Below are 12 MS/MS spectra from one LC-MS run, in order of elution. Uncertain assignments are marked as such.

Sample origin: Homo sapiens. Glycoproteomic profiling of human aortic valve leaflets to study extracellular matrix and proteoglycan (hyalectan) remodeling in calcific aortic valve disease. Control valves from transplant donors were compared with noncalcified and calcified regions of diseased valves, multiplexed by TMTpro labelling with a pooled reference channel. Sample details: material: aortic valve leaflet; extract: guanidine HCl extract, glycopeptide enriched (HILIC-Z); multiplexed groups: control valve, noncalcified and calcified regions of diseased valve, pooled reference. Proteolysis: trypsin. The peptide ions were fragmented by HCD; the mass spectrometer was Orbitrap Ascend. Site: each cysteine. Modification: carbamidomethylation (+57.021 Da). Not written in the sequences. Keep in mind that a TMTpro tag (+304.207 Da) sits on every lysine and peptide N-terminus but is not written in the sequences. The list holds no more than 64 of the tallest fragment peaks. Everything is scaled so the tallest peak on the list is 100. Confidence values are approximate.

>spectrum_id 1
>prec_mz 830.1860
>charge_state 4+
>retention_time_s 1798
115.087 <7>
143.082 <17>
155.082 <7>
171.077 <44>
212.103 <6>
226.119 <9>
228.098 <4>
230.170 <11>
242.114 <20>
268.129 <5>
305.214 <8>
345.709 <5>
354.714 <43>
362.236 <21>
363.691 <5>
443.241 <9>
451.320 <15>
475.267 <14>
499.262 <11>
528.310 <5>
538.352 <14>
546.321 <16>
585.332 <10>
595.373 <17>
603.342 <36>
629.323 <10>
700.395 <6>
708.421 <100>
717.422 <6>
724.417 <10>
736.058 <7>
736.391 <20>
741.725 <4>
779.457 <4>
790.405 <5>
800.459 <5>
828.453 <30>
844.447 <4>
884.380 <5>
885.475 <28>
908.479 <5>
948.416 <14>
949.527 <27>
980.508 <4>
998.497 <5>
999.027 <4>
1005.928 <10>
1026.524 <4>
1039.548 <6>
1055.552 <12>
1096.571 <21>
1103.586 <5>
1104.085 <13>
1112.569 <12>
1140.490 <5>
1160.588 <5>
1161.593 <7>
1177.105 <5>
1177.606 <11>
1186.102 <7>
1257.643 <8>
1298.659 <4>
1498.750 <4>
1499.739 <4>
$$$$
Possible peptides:
  GPSGPQGP(ox)GGPP(ox)GP(ox)KGNSGEP(ox)GAP(ox)GSK (30%)
  GPSGPQGP(ox)GGP(ox)P(ox)GPKGNSGEP(ox)GAP(ox)GSK (30%)
Too few site-determining ions to place the modification firmly.
Measured neutral mass: 3316.715 Da
What each peak is, assuming the first:
internal GP(ox)-CO 143.08
internal GP 155.08
internal GP(ox) 171.08
internal GGP 212.10
internal PQ 226.12
internal GP(ox)G 228.10
internal PSG 242.11
internal GPP(ox) 268.13
cleaved tag 305.21
y4-H2O++ 345.71
y4++ 354.71
b1 362.24
y1 451.32
y7++ 475.27
b3-H2O 528.31
y2 538.35
b3 546.32
b4-H2O 585.33
y3 595.37
b4 603.34
b5 700.40
y4 708.42
internal P(ox)KGN 717.42
y17+++ 736.06
y5 779.46
a6 800.46
b6 828.45
b7 885.48
y7 949.53
b8-H2O 980.51
b17-H2O++ 1039.55
b9 1055.55
y17++ 1103.59
y17++ isotope 1104.09
b10 1112.57

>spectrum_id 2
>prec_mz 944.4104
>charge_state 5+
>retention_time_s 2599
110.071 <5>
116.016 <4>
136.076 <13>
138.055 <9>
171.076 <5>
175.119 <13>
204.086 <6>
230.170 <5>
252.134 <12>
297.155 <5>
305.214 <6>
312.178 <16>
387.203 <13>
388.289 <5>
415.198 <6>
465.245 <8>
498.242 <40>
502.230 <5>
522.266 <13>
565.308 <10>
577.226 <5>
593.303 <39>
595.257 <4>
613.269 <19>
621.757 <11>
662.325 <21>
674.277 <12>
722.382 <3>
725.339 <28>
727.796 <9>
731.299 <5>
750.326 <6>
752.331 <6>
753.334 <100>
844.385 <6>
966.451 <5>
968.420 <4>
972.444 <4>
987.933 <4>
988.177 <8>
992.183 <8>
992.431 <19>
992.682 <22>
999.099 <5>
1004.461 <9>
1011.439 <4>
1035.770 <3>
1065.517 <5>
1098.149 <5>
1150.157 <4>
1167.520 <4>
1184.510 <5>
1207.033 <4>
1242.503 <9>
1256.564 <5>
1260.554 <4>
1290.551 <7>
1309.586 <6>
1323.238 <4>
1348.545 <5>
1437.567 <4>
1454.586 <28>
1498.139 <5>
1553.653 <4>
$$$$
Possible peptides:
  CGACPPGYSGNGIQCTDVDECKEVPDACFNHN(deam)GEHR picked at isotope +1 (90%)
Matched intensity: 65% | Bond coverage: 17 of 35 | Measured neutral mass: 4717.016 Da (M+1 peak)
What each peak is:
immonium H 110.07
immonium Y 136.08
y1 175.12
internal PPG 252.13
cleaved tag 305.21
y2 312.18
internal PPGY 415.20
b1 465.25
y4 498.24
internal PPGYS 502.23
b2 522.27
a3 565.31
b3 593.30
y5-H2O 595.26
y5 613.27
y10++ 621.76
internal ECK 722.38
a4 725.34
y12++ 727.80
y6 750.33
b4 753.33
b7 1004.46
y8 1011.44
y25+++ 1098.15
b8 1167.52
y10 1242.50
y19++ 1309.59
y12-NH3 1437.57
y12 1454.59
y13 1553.65

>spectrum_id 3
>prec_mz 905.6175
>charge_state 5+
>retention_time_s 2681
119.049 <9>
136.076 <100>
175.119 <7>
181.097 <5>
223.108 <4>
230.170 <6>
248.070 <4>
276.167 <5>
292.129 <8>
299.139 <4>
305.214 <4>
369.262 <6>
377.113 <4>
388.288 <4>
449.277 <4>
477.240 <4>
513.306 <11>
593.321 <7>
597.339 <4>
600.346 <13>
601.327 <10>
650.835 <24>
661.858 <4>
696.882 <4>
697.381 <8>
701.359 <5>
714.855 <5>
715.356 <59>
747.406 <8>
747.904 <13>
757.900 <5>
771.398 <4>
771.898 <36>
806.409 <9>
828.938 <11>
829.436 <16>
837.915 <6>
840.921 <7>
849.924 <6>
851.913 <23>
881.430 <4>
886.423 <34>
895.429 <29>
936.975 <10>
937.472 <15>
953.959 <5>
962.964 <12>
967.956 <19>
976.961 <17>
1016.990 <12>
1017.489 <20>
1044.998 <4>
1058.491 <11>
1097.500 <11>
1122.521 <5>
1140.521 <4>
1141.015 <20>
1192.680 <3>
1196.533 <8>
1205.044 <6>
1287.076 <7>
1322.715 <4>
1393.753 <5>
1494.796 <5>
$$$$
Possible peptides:
  KCQCDELCSYYQSCCTDYTAECKPQ(deam)VTR (80%)
Measured neutral mass: 4523.051 Da
What each peak is:
immonium Y 136.08
y1 175.12
internal CS 248.07
y2 276.17
internal YQ 292.13
cleaved tag 305.21
b1++ 369.26
internal CTD 377.11
b2++ 449.28
b3++ 513.31
b4++ 593.32
y7++ 597.34
y5 601.33
b5++ 650.84
y8++ 661.86
y9++ 697.38
b6++ 715.36
y10++ 747.90
b7++ 771.90
y11++ 829.44
b8++ 851.91
b9-H2O++ 886.42
b9++ 895.43
y13++ 937.47
b10-H2O++ 967.96
b10++ 976.96
y14++ 1017.49
b11++ 1058.49
y15++ 1097.50
b12++ 1122.52
y16++ 1141.02
y17-NH3++ 1196.53
y17++ 1205.04
y8 1322.72
y9 1393.75
y10 1494.80

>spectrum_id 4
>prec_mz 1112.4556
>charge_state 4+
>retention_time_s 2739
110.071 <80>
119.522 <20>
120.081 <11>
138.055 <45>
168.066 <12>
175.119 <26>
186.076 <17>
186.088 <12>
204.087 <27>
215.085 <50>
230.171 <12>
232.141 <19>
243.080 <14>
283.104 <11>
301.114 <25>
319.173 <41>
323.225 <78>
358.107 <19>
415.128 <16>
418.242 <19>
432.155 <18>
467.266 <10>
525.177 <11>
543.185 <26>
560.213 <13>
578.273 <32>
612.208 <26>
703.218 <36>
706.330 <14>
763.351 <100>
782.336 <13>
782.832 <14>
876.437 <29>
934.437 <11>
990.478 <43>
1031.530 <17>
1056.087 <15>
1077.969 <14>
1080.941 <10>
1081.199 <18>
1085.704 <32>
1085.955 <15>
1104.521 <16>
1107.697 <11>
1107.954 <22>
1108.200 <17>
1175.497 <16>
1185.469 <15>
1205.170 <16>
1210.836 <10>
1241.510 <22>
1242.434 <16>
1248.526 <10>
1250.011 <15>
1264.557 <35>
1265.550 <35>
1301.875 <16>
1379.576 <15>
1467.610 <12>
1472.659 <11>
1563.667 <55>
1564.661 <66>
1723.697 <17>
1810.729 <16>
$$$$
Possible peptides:
  CVDGQ(deam)CICHEGFTGLDCGQHSCPSDCNNLGQCVSGR (70%)
Measured neutral mass: 4445.793 Da
What each peak is:
immonium H 110.07
immonium F 120.08
y1 175.12
internal GQ 186.09
y2 232.14
y3 319.17
y4 418.24
internal SCPS 432.16
y5 578.27
y6 706.33
y7 763.35
y14++ 782.34
b10++ 782.83
y8 876.44
y9 990.48
b16++ 1077.97
y10 1104.52
precursor-H2O++++ 1107.95
precursor-NH3++++ 1108.20
b19-H2O++ 1241.51
y11 1264.56
y11 isotope 1265.55
y12 1379.58
y14 1563.67
b10 1564.66
y15 1723.70
y16 1810.73

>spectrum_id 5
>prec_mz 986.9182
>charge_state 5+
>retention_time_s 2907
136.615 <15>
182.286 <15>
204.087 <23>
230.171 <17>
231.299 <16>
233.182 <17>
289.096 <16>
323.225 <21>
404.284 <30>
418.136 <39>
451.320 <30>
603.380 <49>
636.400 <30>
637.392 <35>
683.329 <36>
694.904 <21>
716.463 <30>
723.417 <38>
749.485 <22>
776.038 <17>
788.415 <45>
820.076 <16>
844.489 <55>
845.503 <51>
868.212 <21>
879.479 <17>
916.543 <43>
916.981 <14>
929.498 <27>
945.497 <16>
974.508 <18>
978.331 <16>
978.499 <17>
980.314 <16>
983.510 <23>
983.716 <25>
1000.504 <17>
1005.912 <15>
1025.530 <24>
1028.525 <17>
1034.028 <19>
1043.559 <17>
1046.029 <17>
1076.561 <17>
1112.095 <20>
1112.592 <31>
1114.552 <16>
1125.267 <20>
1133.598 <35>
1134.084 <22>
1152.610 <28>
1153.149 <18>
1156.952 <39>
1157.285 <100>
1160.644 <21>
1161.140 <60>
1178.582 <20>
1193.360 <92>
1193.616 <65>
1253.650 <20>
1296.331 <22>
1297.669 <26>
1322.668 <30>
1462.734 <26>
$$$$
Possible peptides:
  VAQLEAQCQEPCKDTVQIHDITGKDCQDIANK picked at isotope +1 (50%)
  VAQLEAQCQ(deam)EPCKDTVQIHDITGKDCQDIANK (20%)
  VAQLEAQ(deam)CQEPCKDTVQIHDITGKDCQDIANK (15%)
Measured neutral mass: 4929.555 Da (M+1 peak)
What each peak is, assuming the first:
b1 404.28
y1 451.32
b3 603.38
y3 636.40
b4 716.46
y4 749.49
b5 845.50
b6 916.54
y11++ 929.50
y13++ 1043.56
y14++ 1112.10
y14++ isotope 1112.59
y7 1152.61
y22+++ 1156.95
y22+++ isotope 1157.29
b17++ 1297.67

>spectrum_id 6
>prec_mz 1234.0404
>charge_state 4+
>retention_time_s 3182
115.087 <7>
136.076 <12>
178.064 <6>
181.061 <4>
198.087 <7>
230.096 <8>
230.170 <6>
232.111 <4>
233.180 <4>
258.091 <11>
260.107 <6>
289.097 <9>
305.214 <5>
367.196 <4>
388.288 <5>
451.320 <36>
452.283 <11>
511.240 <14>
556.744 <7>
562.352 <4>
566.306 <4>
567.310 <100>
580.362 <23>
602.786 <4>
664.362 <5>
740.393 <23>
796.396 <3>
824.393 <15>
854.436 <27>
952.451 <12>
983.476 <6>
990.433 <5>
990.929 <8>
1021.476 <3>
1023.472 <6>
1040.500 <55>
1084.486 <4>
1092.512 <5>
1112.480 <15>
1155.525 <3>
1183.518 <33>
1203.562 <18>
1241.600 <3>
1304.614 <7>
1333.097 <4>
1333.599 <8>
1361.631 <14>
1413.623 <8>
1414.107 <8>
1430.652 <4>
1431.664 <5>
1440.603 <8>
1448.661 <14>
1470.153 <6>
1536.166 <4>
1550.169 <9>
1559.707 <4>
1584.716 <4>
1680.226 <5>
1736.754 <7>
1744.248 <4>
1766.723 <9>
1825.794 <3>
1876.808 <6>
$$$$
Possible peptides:
  FDPCQCAPCPNN(deam)GRPTLSGTECLCVCQSGTYGENCEK (85%)
  FDPCQCAPCPN(deam)NGRPTLSGTECLCVCQSGTYGENCEK (5%)
Too few site-determining ions to place the modification firmly.
Matched intensity: 80% | Bond coverage: 22 of 36 | Measured neutral mass: 4932.132 Da
What each peak is, assuming the first:
immonium Y 136.08
internal PC-CO 230.10
internal CV-CO 232.11
internal PC 258.09
internal CV 260.11
internal CQ 289.10
cleaved tag 305.21
y1 451.32
b1 452.28
y2-H2O 562.35
b2 567.31
y2 580.36
b3 664.36
y3 740.39
a4 796.40
b4 824.39
y4 854.44
b5 952.45
y5 983.48
b14++ 990.43
b14++ isotope 990.93
y6-NH3 1023.47
y6 1040.50
a6 1084.49
b6 1112.48
a7 1155.53
b7 1183.52
y7 1203.56
y8 1304.61
b21++ 1333.10
b21++ isotope 1333.60
y9 1361.63
y10-H2O 1430.65
y10-H2O isotope 1431.66
b9 1440.60
y10 1448.66
y11-NH3 1559.71
y12 1736.75
b12 1766.72

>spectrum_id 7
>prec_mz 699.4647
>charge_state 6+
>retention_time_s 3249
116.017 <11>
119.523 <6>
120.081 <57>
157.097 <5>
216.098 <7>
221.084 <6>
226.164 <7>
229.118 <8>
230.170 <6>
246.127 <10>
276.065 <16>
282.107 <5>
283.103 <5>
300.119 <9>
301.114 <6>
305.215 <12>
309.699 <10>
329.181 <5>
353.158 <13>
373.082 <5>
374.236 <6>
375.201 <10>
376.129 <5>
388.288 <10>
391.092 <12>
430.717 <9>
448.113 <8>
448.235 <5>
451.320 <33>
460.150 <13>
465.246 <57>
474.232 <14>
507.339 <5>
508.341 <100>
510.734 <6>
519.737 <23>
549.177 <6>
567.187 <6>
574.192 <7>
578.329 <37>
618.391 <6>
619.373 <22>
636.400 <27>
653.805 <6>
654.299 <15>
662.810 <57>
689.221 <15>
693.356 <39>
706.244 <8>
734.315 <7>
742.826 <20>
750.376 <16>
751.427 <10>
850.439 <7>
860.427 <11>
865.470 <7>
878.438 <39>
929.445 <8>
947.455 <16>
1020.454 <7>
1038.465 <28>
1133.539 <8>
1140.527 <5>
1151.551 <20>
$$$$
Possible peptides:
  CIDGQCICDDGFTGEDCSQLACPSDCNDQGK picked at isotope +1 (98%)
Matched intensity: 79% | Bond coverage: 15 of 30 | Measured neutral mass: 4190.745 Da (M+1 peak)
What each peak is:
immonium F 120.08
internal SQ 216.10
y1++ 226.16
internal ID 229.12
internal CD 276.07
internal PSD-H2O 282.11
internal PSD 300.12
internal DGQ 301.11
cleaved tag 305.22
internal SQL 329.18
internal CSQ 376.13
internal CDD 391.09
internal CDDG 448.11
y1 451.32
internal CPSD 460.15
b1 465.25
y2 508.34
internal CICD 549.18
internal PSDCN 574.19
b2 578.33
y3-H2O 618.39
y3-NH3 619.37
y3 636.40
y9-H2O++ 653.81
y9-NH3++ 654.30
y9++ 662.81
internal PSDCND 689.22
b3 693.36
y10-NH3++ 734.32
y10++ 742.83
b4 750.38
y4 751.43
a5 850.44
b5-H2O 860.43
y5 865.47
b5 878.44
b6-H2O 1020.45
b6 1038.47
b7-H2O 1133.54
y7 1140.53
b7 1151.55

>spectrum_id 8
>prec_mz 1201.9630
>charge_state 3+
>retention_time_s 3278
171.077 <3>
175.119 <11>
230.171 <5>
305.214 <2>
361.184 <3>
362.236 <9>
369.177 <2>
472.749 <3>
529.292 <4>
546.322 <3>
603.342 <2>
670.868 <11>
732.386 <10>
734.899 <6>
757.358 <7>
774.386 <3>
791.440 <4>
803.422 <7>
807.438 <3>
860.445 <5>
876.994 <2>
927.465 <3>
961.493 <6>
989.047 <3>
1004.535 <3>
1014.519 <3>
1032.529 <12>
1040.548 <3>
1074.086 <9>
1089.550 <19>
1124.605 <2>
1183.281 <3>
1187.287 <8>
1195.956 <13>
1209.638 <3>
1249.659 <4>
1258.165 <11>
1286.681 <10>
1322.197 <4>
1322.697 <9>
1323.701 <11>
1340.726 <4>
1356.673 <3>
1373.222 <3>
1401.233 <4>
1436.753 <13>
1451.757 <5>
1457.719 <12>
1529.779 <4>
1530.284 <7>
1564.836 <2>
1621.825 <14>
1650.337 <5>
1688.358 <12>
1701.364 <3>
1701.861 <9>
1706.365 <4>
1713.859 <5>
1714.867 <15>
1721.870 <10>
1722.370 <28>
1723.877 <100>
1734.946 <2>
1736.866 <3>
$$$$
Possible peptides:
  GPSGEAGTAGPP(ox)GTP(ox)GPQGLLGAP(ox)GILGLP(ox)GSRGER (70%)
Measured neutral mass: 3602.867 Da
What each peak is:
internal P(ox)G 171.08
y1 175.12
cleaved tag 305.21
y3 361.18
b1 362.24
internal PP(ox)GT 369.18
y9++ 472.75
y10++ 529.29
b3 546.32
b4 603.34
y13++ 670.87
b5 732.39
y15++ 734.90
y7-NH3 757.36
y7 774.39
y16++ 791.44
b6 803.42
b7 860.45
y9-NH3 927.47
b8 961.49
y20++ 989.05
a9 1004.54
b9-H2O 1014.52
b9 1032.53
y10-NH3 1040.55
y22++ 1074.09
b10 1089.55
y23++ 1124.61
precursor-H2O+++ 1195.96
y25++ 1209.64
y26-NH3++ 1249.66
y26++ 1258.17
y27++ 1286.68
y28++ 1322.20
y28++ isotope 1322.70
y13-NH3 1323.70
y13 1340.73
b13 1356.67
y30++ 1401.23
y31++ 1436.75
y15-NH3 1451.76
b14 1457.72
y33++ 1529.78
y33++ isotope 1530.28
y16-NH3 1564.84
y35++ 1621.83
b35-H2O++ 1706.37
y18-NH3 1734.95

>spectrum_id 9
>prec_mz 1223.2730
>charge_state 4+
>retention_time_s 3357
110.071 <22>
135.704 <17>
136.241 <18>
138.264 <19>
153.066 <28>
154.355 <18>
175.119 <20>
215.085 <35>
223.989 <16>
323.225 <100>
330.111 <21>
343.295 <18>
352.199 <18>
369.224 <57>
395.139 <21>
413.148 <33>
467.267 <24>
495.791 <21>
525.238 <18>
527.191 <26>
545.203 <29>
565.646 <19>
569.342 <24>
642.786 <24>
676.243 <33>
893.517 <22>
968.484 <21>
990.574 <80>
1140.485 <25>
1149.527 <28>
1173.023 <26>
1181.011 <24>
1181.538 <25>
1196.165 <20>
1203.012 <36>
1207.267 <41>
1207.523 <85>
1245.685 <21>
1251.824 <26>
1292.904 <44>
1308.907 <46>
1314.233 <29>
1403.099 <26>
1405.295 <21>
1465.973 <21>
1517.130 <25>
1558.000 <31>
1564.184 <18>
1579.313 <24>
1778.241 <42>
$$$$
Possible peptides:
  CVSTNMCIPASFHCDEESDCPDRSDEFGCMPPQVVTPPR picked at isotope +1 (35%)
  CVSTN(deam)MCIPASFHCDEESDCPDRSDEFGCMPPQVVTPPR (25%)
The extra dalton could be deamidation or an isotope peak.
Measured neutral mass: 4889.063 Da (M+1 peak)
What each peak is, assuming the first:
immonium H 110.07
y1 175.12
y3-NH3 352.20
y3 369.22
y9++ 495.79
y5 569.34
y8 893.52
y9 990.57
b7-NH3 1140.49
y20++ 1173.02
y24++ 1403.10

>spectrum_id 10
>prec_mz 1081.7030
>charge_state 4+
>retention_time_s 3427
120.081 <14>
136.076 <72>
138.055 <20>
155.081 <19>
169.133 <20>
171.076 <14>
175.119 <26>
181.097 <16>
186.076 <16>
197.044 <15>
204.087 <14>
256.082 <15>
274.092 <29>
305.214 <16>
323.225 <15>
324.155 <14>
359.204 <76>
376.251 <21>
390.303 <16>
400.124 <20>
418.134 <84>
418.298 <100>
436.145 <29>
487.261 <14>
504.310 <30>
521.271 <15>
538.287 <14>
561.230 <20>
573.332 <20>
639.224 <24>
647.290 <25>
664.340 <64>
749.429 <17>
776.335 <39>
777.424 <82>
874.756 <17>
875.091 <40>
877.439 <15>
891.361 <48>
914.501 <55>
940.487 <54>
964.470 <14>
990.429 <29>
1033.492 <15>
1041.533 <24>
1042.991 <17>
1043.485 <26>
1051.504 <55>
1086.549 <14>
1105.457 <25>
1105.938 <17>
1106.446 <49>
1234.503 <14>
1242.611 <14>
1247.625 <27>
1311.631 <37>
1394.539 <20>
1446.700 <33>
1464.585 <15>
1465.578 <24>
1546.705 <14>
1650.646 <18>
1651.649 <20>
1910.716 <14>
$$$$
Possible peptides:
  AQCIYTGGSSYTCSCLPGFSGDGQACQ(deam)DVDECQPSR (95%)
Matched intensity: 49% | Bond coverage: 20 of 35 | Measured neutral mass: 4322.783 Da
What each peak is:
immonium F 120.08
immonium Y 136.08
internal PG 155.08
y1 175.12
cleaved tag 305.21
y3 359.20
b1 376.25
y4 487.26
b2 504.31
internal PGFSGD 561.23
y5 647.29
b3 664.34
a4 749.43
y6 776.34
b4 777.42
y7 891.36
b5 940.49
y8 990.43
b6 1041.53
y9 1105.46
y20++ 1105.94
y10 1234.50
b9 1242.61
b10-H2O 1311.63
y11 1394.54
y12 1465.58
y14 1650.65
y14 isotope 1651.65

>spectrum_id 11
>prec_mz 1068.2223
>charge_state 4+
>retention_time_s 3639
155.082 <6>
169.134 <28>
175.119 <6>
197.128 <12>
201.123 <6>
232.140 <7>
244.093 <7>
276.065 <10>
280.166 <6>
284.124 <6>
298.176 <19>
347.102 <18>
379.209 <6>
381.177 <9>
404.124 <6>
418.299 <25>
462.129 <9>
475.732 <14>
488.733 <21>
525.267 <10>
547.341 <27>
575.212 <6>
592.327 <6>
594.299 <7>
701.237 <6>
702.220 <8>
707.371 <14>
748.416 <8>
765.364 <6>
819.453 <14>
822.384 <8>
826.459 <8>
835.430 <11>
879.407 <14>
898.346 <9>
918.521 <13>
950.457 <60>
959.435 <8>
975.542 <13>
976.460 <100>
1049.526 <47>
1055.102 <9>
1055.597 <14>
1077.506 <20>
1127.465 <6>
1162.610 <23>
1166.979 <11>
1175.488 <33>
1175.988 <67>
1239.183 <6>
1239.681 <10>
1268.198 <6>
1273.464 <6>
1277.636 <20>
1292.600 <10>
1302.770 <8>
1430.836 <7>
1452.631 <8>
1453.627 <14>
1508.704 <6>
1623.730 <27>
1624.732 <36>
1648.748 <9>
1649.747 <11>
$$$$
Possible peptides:
  IECQDVLDCADPVTPPGECCPVCSQTPGGGNTNFGR picked at isotope +1 (80%)
Measured neutral mass: 4268.860 Da (M+1 peak)
What each peak is:
internal PG 155.08
internal PV-CO 169.13
y1 175.12
internal PV 197.13
internal VT 201.12
y2 232.14
internal QD 244.09
internal DC 276.07
internal PVT-H2O 280.17
internal ADP 284.12
internal PVT 298.18
internal DCA 347.10
y3 379.21
internal PPGE 381.18
internal CQD 404.12
b1 418.30
internal DCAD 462.13
y10++ 488.73
b2 547.34
y5 594.30
internal PPGECC 701.24
b3 707.37
y7 765.36
y8 822.38
b4 835.43
y9 879.41
b5 950.46
y10-NH3 959.44
y10 976.46
b6 1049.53
y11 1077.51
b7 1162.61
b8 1277.64
y13 1292.60
y14 1452.63
y14 isotope 1453.63
b10 1508.70
b11 1623.73
b11 isotope 1624.73
y16 1648.75
y16 isotope 1649.75

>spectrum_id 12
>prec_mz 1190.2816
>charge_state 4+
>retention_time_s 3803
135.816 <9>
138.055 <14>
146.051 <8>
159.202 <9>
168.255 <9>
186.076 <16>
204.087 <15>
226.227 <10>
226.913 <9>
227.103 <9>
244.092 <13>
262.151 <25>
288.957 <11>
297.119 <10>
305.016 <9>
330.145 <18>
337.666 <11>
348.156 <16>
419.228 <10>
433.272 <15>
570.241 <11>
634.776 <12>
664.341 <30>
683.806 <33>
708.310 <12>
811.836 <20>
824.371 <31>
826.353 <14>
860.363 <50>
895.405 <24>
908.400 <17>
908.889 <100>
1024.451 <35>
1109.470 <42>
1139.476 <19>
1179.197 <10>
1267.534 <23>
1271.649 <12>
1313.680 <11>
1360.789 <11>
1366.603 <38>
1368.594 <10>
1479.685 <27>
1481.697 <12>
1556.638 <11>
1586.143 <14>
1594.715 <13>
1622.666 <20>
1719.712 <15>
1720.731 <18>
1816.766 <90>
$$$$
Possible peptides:
  QCACAEDQVLDADGVTCLANPSYVPPPQCQPGEFACAN(deam)SR (85%)
Matched intensity: 67% | Bond coverage: 16 of 39 | Measured neutral mass: 4757.097 Da
What each peak is:
internal DQ 244.09
y2 262.15
internal PSY-H2O 330.15
internal PSY 348.16
b1 433.27
b3 664.34
internal PPPQCQ 708.31
y14++ 811.84
b4 824.37
y7 826.35
y15++ 860.36
b5 895.41
y16++ 908.89
b6 1024.45
y10 1109.47
b7 1139.48
b8 1267.53
b9 1366.60
b10 1479.69
b11 1594.72
y14 1622.67
y15 1719.71
y16 1816.77